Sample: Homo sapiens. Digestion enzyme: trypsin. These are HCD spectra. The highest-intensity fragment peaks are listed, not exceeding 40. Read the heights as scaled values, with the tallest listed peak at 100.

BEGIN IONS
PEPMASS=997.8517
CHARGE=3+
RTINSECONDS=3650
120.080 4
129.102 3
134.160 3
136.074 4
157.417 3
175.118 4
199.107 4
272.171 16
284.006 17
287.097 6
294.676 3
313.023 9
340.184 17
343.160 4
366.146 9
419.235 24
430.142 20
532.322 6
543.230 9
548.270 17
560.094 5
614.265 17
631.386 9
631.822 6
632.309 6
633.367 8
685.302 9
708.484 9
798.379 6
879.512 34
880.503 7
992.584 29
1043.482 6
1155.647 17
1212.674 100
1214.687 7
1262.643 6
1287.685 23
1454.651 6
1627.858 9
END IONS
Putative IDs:
  EPPLELKDTDAAVGDNIGYITFVLFPR with an M+1 precursor (confidence 0.90)
PTMs: none | Elemental formula: C138H212N32O42 | Explained intensity: 63% | Source protein: Actin-related protein 2/3 complex subunit 2 (ARPC2, O15144) | Species: Homo sapiens
Peak assignments:
175.118: y1
272.171: y2
419.235: y3
532.322: y4
631.386: y5
879.512: y7
992.584: y8
1155.647: y9
1212.674: y10
548.270: b5-18
1262.643: b12-18
631.822: b12-18^2
632.309: b12-17^2
199.107: a2
287.097: internal GDN
340.184: internal PLE
343.160: internal DNI
120.080: Imm-F
136.074: Imm-Y